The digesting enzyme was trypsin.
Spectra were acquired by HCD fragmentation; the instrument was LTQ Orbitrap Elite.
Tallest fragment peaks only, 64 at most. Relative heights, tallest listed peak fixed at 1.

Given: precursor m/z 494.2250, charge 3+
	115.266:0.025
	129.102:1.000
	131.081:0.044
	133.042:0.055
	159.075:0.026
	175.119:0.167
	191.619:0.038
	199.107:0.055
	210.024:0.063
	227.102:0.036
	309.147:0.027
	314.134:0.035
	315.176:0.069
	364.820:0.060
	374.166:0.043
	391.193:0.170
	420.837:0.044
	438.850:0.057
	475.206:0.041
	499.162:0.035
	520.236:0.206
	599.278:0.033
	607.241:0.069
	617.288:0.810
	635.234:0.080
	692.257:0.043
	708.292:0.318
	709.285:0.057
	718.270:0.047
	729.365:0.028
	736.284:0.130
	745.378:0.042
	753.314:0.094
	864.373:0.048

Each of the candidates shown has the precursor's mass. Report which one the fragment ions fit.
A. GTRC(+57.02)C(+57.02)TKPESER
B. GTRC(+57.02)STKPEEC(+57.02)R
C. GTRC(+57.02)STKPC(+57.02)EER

Chosen: A (GTRC(+57.02)C(+57.02)TKPESER).

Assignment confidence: 99%
Fragment assignments:
617.288  y5
708.292  a6
520.236  y4
391.193  y3
175.119  y1
736.284  b6
635.234  b5
315.176  b3
607.241  a5
199.107  internal PE-CO
133.042  Imm-C(cam)
864.373  b7
718.270  b6-H2O
131.081  a2
374.166  y3-NH3
745.378  y6
475.206  b4
227.102  internal PE
314.134  internal PES
599.278  y5-H2O
309.147  y5++
159.075  b2